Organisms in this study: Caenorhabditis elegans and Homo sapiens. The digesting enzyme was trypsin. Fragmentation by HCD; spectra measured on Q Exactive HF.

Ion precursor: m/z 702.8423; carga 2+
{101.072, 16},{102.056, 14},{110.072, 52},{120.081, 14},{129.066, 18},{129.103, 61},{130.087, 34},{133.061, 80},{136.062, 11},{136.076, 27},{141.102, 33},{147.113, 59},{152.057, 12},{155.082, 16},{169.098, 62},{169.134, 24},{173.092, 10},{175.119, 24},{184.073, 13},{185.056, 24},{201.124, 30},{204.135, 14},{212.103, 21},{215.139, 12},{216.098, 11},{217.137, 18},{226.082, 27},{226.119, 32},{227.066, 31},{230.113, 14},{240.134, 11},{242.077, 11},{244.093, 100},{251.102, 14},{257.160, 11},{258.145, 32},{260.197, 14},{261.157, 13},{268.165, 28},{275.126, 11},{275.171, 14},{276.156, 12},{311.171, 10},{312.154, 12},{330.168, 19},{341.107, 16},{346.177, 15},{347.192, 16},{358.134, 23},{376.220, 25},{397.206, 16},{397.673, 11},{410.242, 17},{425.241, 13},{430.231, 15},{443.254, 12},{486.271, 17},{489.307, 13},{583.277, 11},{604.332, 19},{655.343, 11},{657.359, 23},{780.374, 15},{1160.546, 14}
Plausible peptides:
* IMTAEEDTLPER, about even
* KRNSEDEAQEAK, less likely
Another sequence also explains some of the peaks.
Observed mass: 1403.670 Da
Interpreted peaks under the best match: y1 at 175.119; y10 at 1160.546; b3 at 346.177; a2 at 217.137; imm(E) at 102.056